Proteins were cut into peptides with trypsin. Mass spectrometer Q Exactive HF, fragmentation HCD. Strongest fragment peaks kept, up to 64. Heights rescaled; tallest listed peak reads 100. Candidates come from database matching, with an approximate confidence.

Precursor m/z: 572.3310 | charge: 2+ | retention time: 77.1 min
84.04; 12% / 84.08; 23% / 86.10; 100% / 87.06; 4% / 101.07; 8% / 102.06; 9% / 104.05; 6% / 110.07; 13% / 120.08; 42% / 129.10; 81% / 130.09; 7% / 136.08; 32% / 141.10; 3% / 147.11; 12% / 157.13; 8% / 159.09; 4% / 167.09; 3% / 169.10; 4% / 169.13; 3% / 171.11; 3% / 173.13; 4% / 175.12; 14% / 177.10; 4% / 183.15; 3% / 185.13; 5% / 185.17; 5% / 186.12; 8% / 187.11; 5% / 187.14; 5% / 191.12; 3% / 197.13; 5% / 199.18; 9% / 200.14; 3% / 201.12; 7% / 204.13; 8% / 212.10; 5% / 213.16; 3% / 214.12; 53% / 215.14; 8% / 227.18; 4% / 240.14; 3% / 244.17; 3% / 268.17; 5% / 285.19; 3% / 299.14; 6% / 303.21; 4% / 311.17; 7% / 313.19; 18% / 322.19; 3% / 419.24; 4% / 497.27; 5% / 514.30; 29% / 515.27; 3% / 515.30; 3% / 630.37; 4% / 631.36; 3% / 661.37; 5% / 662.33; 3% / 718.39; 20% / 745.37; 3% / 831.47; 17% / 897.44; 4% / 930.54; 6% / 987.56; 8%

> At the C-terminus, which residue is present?
That is lysine (K).

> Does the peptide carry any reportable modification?
Yes. Modification list: carbamidomethylation on the N-terminus.

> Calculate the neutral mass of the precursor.
Take the m/z, subtract 1.00728, multiply what remains by 2, and you get 1142.647 Da.

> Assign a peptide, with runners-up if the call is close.
(cam)-VGVIGFPNVGK (fairly confident)

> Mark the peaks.
imm K-NH3	84.08
imm L/I	86.10
imm N	87.06
imm F	120.08
a1	129.10
y1-NH3	130.09
y1	147.11
internal-IG	171.11
internal-VI-CO	185.17
a2	186.12
y2-NH3	187.11
y2	204.13
internal-PN	212.10
internal-VI	213.16
b2	214.12
a3	285.19
y3	303.21
internal-PNV	311.17
b3	313.19
y5-NH3	497.27
y5	514.30
b6	630.37
y6	661.37
y7	718.39
y8	831.47
y9	930.54
y10	987.56

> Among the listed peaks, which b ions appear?
b2, b3 and b6.

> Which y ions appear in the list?
y1, y2, y3, y5, y6, y7, y8, y9 and y10.

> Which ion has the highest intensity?
Ion imm L/I is the peak at m/z 86.10: the immonium ion of leucine or isoleucine.